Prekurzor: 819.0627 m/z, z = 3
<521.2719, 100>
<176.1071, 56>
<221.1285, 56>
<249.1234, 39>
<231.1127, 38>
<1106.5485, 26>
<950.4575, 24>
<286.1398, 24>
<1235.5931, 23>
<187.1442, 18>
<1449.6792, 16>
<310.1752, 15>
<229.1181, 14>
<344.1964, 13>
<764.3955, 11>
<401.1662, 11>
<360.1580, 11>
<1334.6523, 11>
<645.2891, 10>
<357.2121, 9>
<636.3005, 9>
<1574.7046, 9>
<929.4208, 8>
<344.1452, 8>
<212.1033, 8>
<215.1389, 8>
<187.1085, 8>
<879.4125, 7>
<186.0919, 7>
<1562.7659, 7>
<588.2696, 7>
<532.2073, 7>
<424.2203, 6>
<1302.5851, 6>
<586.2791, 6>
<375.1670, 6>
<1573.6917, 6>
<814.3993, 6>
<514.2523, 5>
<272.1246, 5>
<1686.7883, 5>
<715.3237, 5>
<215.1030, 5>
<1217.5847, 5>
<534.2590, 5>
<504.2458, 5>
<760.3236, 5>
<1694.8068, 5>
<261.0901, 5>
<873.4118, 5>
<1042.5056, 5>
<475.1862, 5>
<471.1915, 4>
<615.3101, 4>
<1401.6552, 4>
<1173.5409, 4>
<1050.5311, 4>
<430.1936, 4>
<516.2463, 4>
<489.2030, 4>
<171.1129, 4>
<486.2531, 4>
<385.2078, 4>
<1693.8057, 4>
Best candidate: FTLGDVEMLDVEGVADKDPNYK, likely, 80%; alternatively FTLGDMEVLDVEGVADKDPNYK, long shot, 15%
Peak identities for the first candidate: y2 = 310.1752; y3 = 424.2203; y4 = 521.2719; y5 = 636.3005; y6 = 764.3955; y7 = 879.4125; y8 = 950.4575; y10 = 1106.5485; y11 = 1235.5931; y12 = 1334.6523; y13 = 1449.6792; y14 = 1562.7659; y15 = 1693.8057; b2 = 249.1234; b5 = 534.2590; y4-NH3 = 504.2458; y11-H2O = 1217.5847; b2-H2O = 231.1127; b3-H2O = 344.1964; b5-H2O = 516.2463; b6-H2O = 615.3101; a2 = 221.1285; int(LG) = 171.1129; int(DV-CO) = 187.1085; int(TL-CO) = 187.1442; int(PN) = 212.1033; int(DV) = 215.1030; int(TL) = 215.1389; int(VE) = 229.1181; int(EM) = 261.0901; int(GDV) = 272.1246; int(LGD) = 286.1398; int(DVE) = 344.1452; int(VEM) = 360.1580; int(PNY) = 375.1670; int(LGDV) = 385.2078; int(GDVE) = 401.1662; int(ADKD) = 430.1936; int(DVEM) = 475.1862; int(EMLD) = 489.2030; y15 isotope = 1694.8068

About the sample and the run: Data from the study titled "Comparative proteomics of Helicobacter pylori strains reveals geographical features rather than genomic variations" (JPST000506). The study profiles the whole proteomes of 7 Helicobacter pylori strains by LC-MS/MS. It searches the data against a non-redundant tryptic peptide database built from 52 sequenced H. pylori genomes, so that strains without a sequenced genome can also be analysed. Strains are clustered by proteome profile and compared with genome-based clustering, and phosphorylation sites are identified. Sample conditions: organism: Helicobacter pylori. The proteins were cleaved with trypsin.